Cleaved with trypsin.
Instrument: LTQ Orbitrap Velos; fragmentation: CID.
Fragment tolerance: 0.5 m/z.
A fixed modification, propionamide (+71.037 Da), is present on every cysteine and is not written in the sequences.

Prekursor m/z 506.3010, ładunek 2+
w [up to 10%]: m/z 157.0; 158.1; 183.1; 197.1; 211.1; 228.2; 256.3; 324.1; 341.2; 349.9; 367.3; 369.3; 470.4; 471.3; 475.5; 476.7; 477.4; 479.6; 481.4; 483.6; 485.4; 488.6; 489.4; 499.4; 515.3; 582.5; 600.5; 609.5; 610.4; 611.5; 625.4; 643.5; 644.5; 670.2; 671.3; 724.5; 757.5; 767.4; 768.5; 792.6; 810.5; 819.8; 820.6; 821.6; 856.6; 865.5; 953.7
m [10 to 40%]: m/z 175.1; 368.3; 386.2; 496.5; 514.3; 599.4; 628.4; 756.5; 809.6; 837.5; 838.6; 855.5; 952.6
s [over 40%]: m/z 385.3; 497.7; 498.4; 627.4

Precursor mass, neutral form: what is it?
The value is 1010.587 Da, the product of (m/z − 1.00728) and 2.

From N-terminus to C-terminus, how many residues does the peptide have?
Its length is 8 residues.

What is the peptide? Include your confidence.
RVLEEPLR - 99%

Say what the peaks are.
y1 at 175.1; a2 at 228.2; b2 at 256.3; a3 at 341.2; y3-H2O at 367.3; y3-NH3 at 368.3; b3 at 369.3; y3 at 385.3; y3 iso1 at 386.2; a4 at 470.4; b4-NH3 at 481.4; prec-H2O^2 at 497.7; b4 at 498.4; b4 iso1 at 499.4; y4 at 514.3; y4 iso1 at 515.3; a5 at 599.4; b5-H2O at 609.5; b5-NH3 at 610.4; b5-NH3 iso1 at 611.5; b5 at 627.4; b5 iso1 at 628.4; y5 at 643.5; y5 iso1 at 644.5; b6 at 724.5; y6 at 756.5; y6 iso1 at 757.5; a7 at 809.6; b7-NH3 at 820.6; b7-NH3 iso1 at 821.6; b7 at 837.5; b7 iso1 at 838.6; y7 at 855.5; y7 iso1 at 856.6

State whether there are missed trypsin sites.
1 left uncut: after R1.